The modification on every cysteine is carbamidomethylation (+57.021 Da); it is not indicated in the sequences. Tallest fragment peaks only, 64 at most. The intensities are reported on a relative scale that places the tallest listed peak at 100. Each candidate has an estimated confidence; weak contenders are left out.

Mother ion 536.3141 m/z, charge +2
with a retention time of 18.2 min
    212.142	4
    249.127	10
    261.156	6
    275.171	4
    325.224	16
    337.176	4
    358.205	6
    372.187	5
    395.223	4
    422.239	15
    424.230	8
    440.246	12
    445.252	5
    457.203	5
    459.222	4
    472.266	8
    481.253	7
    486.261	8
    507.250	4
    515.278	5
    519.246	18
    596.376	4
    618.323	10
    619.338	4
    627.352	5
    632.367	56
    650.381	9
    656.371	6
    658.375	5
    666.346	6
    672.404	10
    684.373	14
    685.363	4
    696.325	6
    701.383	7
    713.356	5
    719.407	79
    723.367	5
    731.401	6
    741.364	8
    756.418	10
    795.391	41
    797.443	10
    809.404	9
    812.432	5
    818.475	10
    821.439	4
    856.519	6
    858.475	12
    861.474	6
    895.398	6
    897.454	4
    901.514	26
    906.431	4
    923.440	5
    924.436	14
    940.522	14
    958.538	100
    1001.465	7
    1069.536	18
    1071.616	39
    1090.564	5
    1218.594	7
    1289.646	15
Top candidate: IGT[Dehydrated]VSPLFQK [very likely, 90%]
Modifications: dehydration on T3
Molecular formula: C51H82N12O13
Matched intensity: 48%
Backbone bonds with an ion: 7 of 9
Protein match: Methionine--tRNA ligase, cytoplasmic (Mars1, Q68FL6)
Precursor neutral mass: 1070.614 Da
Ions assigned: 275.171 y2 | 422.239 y3 | 632.367 y5 | 719.407 y6 | 818.475 y7 | 901.514 y8 | 958.538 y9 | 440.246 b5 | 650.381 b7 | 797.443 b8 | 940.522 y9-H2O | 1071.616 p

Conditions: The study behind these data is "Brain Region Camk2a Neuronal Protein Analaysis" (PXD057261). Organism(s): Mus musculus. The sample: extract: BONCAT-labelled protein enrichment (DBCO beads). Protease for the digest: trypsin. The data come from timsTOF Pro.